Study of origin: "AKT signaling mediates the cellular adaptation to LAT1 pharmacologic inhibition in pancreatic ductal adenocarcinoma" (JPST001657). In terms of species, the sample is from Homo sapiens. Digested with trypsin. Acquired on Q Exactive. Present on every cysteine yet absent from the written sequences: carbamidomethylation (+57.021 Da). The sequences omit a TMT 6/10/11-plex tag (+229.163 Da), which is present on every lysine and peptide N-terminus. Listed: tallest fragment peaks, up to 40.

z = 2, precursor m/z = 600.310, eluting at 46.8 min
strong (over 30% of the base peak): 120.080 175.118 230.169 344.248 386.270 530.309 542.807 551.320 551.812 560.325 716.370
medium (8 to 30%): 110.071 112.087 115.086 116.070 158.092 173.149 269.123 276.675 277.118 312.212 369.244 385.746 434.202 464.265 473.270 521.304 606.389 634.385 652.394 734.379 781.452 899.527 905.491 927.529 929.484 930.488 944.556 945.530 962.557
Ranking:
* RPS[+79.9663]VFER - 0.90
Modified residues: phosphorylation on S3 | Theoretical neutral mass: 1198.6063 Da | Explained intensity: 40% | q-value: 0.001 | Protein: Zinc finger CCCH domain-containing protein 13 (ZC3H13, Q5T200) | Measured neutral mass: 1198.605 Da | Order not shown by the fragments: P2-E6
Labelled peaks: 112.087 immonium R-NH3 | 120.080 immonium F | 158.092 y1-NH3 | 175.118 y1 | 230.169 whole tag | 386.270 b1 | 434.202 y3-NH3 | 464.265 b6-H3PO4++ | 551.320 precursor-H3PO4++ | 716.370 y6-H3PO4 | 927.529 b6-H3PO4